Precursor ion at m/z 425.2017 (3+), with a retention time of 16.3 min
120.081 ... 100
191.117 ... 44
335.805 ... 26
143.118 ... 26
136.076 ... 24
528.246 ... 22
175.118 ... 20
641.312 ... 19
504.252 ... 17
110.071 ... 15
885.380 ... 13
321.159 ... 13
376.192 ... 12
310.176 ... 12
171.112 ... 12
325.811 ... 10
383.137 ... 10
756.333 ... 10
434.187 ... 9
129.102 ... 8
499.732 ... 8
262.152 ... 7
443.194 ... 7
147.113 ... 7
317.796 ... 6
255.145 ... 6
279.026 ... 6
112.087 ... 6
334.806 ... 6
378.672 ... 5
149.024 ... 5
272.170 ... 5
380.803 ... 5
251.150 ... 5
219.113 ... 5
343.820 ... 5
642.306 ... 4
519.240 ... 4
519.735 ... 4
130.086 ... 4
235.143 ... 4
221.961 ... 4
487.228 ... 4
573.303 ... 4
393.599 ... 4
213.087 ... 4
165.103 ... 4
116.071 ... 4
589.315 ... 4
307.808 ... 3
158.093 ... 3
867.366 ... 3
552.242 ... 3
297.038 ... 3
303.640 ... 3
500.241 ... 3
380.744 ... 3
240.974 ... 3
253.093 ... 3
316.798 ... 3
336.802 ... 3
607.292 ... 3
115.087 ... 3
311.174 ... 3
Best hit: AFGLEDHQSNR (prob. 99%)
Modified residues: none; Monoisotopic mass: 1272.5847 Da; Precursor mass error: -1.1 ppm; Share of listed intensity explained: 63%; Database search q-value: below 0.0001
Fragment matches:
m/z 110.071: imm(H)
m/z 112.087: imm(R-NH3)
m/z 120.081: imm(F)
m/z 143.118: internal GL-CO
m/z 158.093: y1-NH3
m/z 171.112: internal GL
m/z 175.118: y1
m/z 191.117: a2
m/z 219.113: b2
m/z 253.093: internal DH
m/z 321.159: y5(2+)
m/z 376.192: y3
m/z 378.672: y6(2+)
m/z 434.187: y7-H2O(2+)
m/z 443.194: y7(2+)
m/z 487.228: y4-NH3
m/z 499.732: y8(2+)
m/z 504.252: y4
m/z 519.240: y9-H2O(2+)
m/z 519.735: y9-NH3(2+)
m/z 528.246: y9(2+)
m/z 641.312: y5
m/z 756.333: y6
m/z 867.366: y7-H2O
m/z 885.380: y7

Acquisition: Digestion: trypsin. Note that the data were acquired on Q Exactive with HCD fragmentation.